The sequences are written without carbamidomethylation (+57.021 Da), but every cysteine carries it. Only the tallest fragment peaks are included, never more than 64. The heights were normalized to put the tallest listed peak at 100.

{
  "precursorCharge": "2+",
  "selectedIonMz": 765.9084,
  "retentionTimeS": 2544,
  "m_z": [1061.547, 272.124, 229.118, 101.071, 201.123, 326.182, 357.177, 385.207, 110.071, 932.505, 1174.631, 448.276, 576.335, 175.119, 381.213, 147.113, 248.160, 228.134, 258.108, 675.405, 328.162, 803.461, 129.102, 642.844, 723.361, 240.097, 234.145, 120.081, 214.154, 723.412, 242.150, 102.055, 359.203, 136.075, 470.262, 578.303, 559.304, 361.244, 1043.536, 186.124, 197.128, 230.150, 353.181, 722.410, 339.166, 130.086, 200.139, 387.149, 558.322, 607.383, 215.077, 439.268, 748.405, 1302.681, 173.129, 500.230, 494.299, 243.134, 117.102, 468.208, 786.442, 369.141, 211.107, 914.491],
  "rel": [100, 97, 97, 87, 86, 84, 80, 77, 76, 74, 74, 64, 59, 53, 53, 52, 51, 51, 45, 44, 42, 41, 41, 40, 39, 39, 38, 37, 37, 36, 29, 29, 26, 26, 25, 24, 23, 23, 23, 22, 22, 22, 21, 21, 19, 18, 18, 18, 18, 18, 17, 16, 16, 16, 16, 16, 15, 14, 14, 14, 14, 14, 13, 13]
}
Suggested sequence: VQ[+0.9840]QLEEQVQSLTK
Estimated confidence: 75%
Alternatives: VQQ[+0.9840]LEEQVQSLTK 20%
Positional isomers that this scan does not fully resolve.
Source protein: EMILIN-1 (EMILIN1, Q9Y6C2)
Location: 178-190
Fragment ions, taking the likeliest candidate:
ion	m/z
y9	1061.55
b2	229.12
imm(Q)	101.07
a2	201.12
b3	357.18
y8	932.51
y10	1174.63
y4	448.28
y5	576.34
y1	147.11
y2	248.16
int(QV)	228.13
int(Q[+0.9840]Q)	258.11
y6	675.41
y7	803.46
y1-H2O	129.10
y11-H2O²⁺	642.84
int(QL-CO)	214.15
int(QL)	242.15
imm(E)	102.06
b4	470.26
y5-NH3	559.30
y3	361.24
y9-H2O	1043.54
y2-H2O	230.15
b3-H2O	339.17
y1-NH3	130.09
int(QV-CO)	200.14
int(EEQ)	387.15
y5-H2O	558.32
y11	1302.68
int(LE)	243.13
y7-NH3	786.44
int(EEQ-H2O)	369.14
b2-H2O	211.11
y8-H2O	914.49

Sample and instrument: The analysed material came from Homo sapiens. The sample: clinical group: histologically normal; time: adult; material: lung; extract: basic reversed-phase peptide fractionation; method: basic reversed-phase fractionation, LTQ Orbitrap Velos; fraction: 08. Cleaved with trypsin. Fragmented using HCD.